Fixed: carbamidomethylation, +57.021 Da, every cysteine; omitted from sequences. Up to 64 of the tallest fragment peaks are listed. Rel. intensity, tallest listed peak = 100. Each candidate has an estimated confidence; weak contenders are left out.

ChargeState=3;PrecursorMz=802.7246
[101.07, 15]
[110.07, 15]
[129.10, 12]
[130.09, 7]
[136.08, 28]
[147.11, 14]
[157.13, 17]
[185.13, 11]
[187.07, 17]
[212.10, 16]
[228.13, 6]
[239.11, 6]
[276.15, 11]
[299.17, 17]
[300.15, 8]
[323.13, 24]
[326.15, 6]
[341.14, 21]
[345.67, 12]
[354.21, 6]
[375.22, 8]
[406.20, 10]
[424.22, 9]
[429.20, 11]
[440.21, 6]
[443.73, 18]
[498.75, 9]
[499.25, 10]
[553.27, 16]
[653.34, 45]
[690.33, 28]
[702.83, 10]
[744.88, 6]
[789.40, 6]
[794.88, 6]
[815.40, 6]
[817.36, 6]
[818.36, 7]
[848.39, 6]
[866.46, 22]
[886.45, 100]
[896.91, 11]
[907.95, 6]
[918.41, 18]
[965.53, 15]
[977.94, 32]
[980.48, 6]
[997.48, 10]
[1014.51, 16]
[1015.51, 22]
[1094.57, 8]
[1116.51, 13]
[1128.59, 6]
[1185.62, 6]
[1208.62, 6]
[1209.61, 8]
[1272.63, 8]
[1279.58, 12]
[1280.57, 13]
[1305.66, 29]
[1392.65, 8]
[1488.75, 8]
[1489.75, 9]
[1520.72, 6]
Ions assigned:
406.20	y4
553.27	y5 +F
690.33	y6 +H
345.67	y6^2
789.40	y7 +V
886.45	y8 +P
443.73	y8^2
1014.51	y9 +Q
1488.75	y13
744.88	y13^2
185.13	b2 +AL
299.17	b3 +N
817.36	b7
918.41	b8 +T
1116.51	b10 +PT
1279.58	b11 +Y
1392.65	b12 +I
1520.72	b13 +Q
997.48	y9-NH3
498.75	y9-H2O^2
499.25	y9-NH3^2
980.48	y17-NH3^2
157.13	a2
228.13	int LN
239.11	int HT
300.15	int TPT
326.15	int SHT
101.07	Imm-Q
110.07	Imm-H
136.08	Imm-Y
1280.57	b11 M+1
1489.75	y13 M+1
Top candidate: ALNMYSHTPTYIQPVHFGSSR 0.99
Modified residues: none
Mass error: -2.8 ppm
Protein: Uncharacterized protein LOC116288220 isoform X1 (LOC116288220, A0A6P8H5V5)

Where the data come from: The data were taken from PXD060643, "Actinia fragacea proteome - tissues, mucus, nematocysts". The origin of the sample is Actinia fragacea. For digestion, trypsin was used. Instrument of acquisition: Q Exactive HF.